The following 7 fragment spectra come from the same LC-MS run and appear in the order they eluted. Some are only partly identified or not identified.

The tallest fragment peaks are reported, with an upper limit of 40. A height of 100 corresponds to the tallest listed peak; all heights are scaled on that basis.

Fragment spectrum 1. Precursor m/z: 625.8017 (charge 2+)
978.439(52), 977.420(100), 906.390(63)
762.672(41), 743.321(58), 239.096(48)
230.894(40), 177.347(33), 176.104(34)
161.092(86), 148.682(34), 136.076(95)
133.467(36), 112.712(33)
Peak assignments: 161.092 [y2], 743.321 [b7], 906.390 [b8], 977.420 [b9], 136.076 [Imm-Y]
Likeliest peptide: KAANDENYALAA
Certainty: high, 85%
Could also be: another sequence or form - very low, 15%
Chemical formula: C53H83N15O20
Share of listed intensity explained: 53%
Bonds covered: 4 of 11
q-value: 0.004
Observed mass: 1249.589 Da
Peptide ends: one end was not made by the enzyme

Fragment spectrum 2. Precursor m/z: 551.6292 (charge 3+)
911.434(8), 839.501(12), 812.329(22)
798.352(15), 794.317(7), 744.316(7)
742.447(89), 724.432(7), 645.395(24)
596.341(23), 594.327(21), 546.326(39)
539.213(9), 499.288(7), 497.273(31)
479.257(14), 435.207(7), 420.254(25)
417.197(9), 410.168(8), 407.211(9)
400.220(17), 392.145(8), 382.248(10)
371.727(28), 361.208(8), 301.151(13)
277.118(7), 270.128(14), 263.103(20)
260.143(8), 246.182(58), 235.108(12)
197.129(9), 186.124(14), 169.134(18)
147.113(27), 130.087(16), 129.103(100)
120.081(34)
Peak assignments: -
Likeliest peptide: unknown
Observed mass: 1651.866 Da

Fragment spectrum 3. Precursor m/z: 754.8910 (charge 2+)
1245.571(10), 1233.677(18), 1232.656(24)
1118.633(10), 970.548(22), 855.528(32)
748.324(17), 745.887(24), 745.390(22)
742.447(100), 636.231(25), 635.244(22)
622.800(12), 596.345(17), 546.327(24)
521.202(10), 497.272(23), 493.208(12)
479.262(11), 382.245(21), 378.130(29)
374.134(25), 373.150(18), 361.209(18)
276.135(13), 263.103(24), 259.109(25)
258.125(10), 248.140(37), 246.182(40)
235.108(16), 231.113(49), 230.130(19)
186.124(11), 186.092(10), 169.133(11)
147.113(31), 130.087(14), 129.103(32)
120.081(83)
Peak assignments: 147.113 [y1], 246.182 [y2], 361.209 [y3], 546.327 [y5], 742.447 [y7], 855.528 [y8], 263.103 [b2], 129.103 [y1-H2O], 130.087 [y1-NH3], 636.231 [b5-H2O], 1245.571 [b11-H2O], 235.108 [a2], 745.887 [precursor-H2O++], 186.124 [internal-GK], 378.130 [internal-DFD], 382.245 [internal-PVGK], 497.272 [internal-PVGKD], 596.345 [internal-PVGKDV], 120.081 [Imm-F]
Likeliest peptide: FDFDELPVGKDVK
Certainty: moderate, 80%
Could also be: FDFDQLPVGKDVK with an M+1 precursor - very low, 10%
More than one sequence is compatible with the scan.
Observed mass: 1507.767 Da

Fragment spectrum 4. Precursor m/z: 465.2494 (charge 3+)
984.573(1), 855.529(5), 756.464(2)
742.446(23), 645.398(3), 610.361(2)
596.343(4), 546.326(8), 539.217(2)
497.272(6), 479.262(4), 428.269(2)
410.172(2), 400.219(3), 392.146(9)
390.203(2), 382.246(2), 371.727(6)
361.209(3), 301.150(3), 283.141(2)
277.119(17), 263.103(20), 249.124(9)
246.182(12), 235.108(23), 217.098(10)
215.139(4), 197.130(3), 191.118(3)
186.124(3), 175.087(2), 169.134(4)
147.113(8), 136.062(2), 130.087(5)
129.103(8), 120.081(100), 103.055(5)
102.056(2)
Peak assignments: -
Likeliest peptide: unknown
Observed mass: 1392.726 Da

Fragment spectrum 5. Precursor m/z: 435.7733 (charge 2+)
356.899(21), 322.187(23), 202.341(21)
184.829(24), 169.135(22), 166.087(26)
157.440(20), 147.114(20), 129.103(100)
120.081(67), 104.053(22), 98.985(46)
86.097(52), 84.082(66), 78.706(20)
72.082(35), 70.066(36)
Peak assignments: -
Likeliest peptide: none found
Observed mass: 869.532 Da

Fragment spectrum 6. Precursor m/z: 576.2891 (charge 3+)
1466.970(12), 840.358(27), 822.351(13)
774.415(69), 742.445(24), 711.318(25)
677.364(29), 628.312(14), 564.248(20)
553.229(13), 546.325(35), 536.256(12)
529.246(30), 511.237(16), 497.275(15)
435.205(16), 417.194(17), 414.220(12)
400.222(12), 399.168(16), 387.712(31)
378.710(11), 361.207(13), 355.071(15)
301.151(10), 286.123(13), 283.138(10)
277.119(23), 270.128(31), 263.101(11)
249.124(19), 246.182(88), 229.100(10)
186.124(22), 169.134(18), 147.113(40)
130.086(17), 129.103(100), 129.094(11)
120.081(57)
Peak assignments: 147.113 [y1], 246.182 [y2], 361.207 [y3], 546.325 [y5], 742.445 [y7], 129.103 [y1-H2O], 130.086 [y1-NH3], 301.151 [internal-GKD], 400.222 [internal-VGKD], 497.275 [internal-PVGKD], 120.081 [Imm-F]
Likeliest peptide: MKFDFDNSPVGKDVK
Certainty: moderate, 80%
Could also be: KFDFDQDSPVGKDVK with an M+2 precursor - very low, 5%
More than one sequence is compatible with the scan.
Observed mass: 1725.845 Da

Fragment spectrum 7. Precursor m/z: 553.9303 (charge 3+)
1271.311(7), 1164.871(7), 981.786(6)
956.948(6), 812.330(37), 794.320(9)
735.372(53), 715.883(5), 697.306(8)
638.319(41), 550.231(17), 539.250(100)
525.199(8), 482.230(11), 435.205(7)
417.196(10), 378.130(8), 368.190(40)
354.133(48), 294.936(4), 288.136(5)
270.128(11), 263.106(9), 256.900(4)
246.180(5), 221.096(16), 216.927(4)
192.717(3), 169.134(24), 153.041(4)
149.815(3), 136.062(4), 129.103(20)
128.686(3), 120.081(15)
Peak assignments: 288.136 [b2], 435.205 [b3], 550.231 [b4], 697.306 [b5], 812.330 [b6], 129.103 [y1-H2O], 270.128 [b2-H2O], 417.196 [b3-H2O], 794.320 [b6-H2O], 378.130 [internal-DFD], 525.199 [internal-FDFD], 120.081 [Imm-F]
Likeliest peptide: [Formyl]-MKFDFDVFDSPVGK
Certainty: low, 40%
Could also be: another sequence or form - low, 60%
Observed mass: 1658.769 Da

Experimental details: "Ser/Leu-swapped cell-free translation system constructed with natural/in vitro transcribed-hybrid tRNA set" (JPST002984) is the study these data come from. Peptides translated from model mRNAs (M2/M3 with CU(U/C) or UC(U/C) codons) in an E. coli reconstituted cell-free translation system were analysed by LC-MS to assess amino acid misincorporation under a Ser/Leu-swapped genetic code. E. coli reconstituted cell-free translation (37 °C, 3 h) with 500 µM Asp; products analysed by LC-MS/MS on a Q Exactive with ESI and a 12 cm column at room temperature, acetic acid mobile phase. Conditions of this sample: organism: none (cell-free translation system, Escherichia coli components); material: cell-free translation products (peptides). Digestion enzyme: trypsin. MS/MS on Q Exactive, fragmentation by HCD.